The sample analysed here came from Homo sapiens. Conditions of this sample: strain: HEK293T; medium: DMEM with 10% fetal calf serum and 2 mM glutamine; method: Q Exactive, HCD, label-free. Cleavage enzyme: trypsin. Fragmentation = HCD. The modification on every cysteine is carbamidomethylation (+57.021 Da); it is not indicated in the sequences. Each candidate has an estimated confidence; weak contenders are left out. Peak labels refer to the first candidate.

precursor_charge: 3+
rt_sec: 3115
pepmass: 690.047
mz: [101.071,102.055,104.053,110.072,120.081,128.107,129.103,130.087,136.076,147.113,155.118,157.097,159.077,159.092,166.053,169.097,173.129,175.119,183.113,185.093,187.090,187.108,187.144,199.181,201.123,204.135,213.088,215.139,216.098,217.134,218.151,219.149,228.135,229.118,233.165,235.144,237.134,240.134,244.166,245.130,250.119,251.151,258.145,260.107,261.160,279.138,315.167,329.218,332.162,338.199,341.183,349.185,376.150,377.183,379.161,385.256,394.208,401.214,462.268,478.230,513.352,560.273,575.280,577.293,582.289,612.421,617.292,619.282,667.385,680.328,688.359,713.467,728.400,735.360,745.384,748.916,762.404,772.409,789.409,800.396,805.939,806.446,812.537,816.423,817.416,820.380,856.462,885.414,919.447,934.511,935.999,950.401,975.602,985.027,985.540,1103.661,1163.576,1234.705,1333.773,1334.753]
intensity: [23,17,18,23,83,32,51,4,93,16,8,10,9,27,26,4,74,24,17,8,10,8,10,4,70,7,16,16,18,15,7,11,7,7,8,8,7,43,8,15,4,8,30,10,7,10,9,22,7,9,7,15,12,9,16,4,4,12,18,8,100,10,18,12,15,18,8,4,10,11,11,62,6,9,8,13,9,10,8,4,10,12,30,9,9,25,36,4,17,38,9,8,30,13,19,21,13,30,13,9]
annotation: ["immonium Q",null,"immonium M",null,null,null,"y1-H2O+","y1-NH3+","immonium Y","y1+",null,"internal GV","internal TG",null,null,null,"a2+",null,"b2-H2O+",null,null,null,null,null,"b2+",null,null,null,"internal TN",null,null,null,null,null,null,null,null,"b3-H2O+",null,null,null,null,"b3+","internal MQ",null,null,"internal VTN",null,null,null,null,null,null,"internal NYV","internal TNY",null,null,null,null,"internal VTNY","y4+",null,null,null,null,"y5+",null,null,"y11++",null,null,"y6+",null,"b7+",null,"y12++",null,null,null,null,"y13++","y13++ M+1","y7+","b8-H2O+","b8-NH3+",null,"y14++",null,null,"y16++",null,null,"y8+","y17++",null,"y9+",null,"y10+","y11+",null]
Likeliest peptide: VTGVTNYVMQYVTVPLRK, almost certain
Calculated mass: 2067.1187 Da
Share of listed intensity explained: 55%
Bond coverage: 15 of 17
Source protein: MAP7 domain-containing protein 3 (MAP7D3, Q8IWC1)
Protein's organism: Homo sapiens
Precursor neutral mass: 2067.119 Da
Order not fixed by the main ion series: P15-R17